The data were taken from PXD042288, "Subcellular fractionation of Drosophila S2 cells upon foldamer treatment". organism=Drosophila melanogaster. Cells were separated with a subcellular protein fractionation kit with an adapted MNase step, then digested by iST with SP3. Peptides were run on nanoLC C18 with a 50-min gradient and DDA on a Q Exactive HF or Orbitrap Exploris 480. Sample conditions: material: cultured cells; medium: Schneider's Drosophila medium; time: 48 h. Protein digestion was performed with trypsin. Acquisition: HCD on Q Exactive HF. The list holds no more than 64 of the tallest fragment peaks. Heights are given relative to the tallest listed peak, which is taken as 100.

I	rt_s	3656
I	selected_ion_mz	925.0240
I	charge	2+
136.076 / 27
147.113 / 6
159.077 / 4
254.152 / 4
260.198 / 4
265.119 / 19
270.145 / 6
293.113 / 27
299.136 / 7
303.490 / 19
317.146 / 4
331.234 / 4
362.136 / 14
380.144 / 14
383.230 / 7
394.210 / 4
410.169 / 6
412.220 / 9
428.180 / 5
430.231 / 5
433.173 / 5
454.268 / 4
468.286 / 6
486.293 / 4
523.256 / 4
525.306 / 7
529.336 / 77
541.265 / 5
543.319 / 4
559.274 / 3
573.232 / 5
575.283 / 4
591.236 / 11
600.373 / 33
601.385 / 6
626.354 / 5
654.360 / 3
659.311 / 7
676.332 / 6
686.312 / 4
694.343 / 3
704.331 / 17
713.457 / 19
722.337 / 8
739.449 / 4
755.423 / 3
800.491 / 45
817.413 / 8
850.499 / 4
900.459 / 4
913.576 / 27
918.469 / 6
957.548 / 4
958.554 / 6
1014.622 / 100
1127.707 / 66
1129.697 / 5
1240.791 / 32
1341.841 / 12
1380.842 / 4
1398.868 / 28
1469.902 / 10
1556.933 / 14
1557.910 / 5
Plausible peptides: {"YESAGTLITLSLAPTAIK": 0.99}
PTMs: none; Intensity explained: 78%; Cleavages seen: 15 of 17; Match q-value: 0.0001; Source protein: Coatomer subunit beta (betaCOP, P45437); Position in protein: 260-277; Protein's organism: Drosophila melanogaster; Observed mass: 1848.033 Da
Fragment annotation: 147.113 y1+, 260.198 y2+, 331.234 y3+, 529.336 y5+, 600.373 y6+, 713.457 y7+, 800.491 y8+, 913.576 y9+, 1014.622 y10+, 1127.707 y11+, 1240.791 y12+, 1341.841 y13+, 1398.868 y14+, 1469.902 y15+, 1556.933 y16+, 293.113 b2+, 380.144 b3+, 722.337 b7+, 1380.842 y14-H2O+, 362.136 b3-H2O+, 433.173 b4-H2O+, 704.331 b7-H2O+, 817.413 b8-H2O+, 265.119 a2+, 694.343 a7+, 159.077 int SA, 270.145 int APT, 317.146 int SAGT, 383.230 int LAPT, 136.076 imm Y